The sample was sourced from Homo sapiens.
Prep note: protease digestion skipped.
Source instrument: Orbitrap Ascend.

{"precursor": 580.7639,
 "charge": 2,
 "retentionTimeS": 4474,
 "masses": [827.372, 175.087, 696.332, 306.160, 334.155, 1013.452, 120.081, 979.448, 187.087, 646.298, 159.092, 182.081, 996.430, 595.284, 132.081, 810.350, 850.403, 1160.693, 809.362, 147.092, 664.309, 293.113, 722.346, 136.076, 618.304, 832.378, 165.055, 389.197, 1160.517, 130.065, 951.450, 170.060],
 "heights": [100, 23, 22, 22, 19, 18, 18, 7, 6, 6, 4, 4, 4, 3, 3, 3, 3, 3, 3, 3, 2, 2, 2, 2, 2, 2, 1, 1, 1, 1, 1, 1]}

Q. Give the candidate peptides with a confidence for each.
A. FWMTRQEY - high, 99%

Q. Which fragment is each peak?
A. 827.372 y6; 696.332 y5; 306.160 a2; 334.155 b2; 1013.452 y7; 120.081 imm. F; 979.448 b7; 159.092 imm. W; 182.081 y1; 996.430 y7-NH3; 595.284 y4; 810.350 y6-NH3; 850.403 b6; 809.362 y6-H2O; 293.113 y2-H2O; 722.346 b5; 136.076 imm. Y; 389.197 int(MTR); 1160.517 precursor; 951.450 a7

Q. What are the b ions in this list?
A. b2, b5, b6 and b7.